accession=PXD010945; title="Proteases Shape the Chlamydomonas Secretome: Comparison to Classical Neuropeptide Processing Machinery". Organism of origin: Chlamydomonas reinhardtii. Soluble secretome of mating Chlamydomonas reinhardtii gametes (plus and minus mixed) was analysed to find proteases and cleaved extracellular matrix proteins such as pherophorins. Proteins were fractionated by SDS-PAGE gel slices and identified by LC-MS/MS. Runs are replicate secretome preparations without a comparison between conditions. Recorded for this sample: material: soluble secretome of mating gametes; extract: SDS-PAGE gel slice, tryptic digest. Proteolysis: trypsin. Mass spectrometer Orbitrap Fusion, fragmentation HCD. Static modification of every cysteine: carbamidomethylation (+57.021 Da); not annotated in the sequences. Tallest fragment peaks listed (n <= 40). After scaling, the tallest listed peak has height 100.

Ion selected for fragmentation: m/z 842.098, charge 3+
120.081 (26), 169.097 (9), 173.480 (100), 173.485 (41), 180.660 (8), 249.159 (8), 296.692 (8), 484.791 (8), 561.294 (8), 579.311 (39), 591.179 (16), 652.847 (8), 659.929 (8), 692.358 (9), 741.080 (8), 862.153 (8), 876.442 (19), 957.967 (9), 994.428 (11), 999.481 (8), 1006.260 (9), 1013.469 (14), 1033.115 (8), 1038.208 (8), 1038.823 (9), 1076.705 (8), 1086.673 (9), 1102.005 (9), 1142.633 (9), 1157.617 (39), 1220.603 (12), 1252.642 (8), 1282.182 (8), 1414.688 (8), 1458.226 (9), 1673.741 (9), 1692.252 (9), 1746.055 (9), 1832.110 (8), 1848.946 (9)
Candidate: LYEMQANGSLLFPAINVNDSVTK
P(correct): 0.60
Measured neutral mass: 2523.272 Da
Fragment annotation:
876.442 y8
1157.617 y11 +PAI
579.311 y11^2
652.847 y12^2 +F
994.428 b9
1220.603 b11 +LL
249.159 a2
120.081 immonium F